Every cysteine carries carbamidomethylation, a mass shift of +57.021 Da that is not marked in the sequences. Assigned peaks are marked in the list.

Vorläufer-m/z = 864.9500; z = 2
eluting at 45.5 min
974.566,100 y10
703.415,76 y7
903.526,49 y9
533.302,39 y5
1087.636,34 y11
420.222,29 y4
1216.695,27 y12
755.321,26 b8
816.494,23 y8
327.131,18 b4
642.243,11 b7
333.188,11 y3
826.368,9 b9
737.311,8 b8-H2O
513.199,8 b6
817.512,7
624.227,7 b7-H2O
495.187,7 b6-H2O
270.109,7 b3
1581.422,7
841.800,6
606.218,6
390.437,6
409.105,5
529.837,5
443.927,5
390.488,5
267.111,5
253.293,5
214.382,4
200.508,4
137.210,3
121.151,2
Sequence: GPDGGEEIASIGILSSAR
Conf.: 90%
Formula: C72H121N21O28; Calculated monoisotopic mass: 1727.8690 Da; Cleavages seen: 11 of 17; Measured neutral mass: 1727.885 Da; Order not fixed by the main ion series: G1-D3, G5-E6, G12-I13, S16-R18

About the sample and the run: Organism: Homo sapiens. Fragmentation: HCD.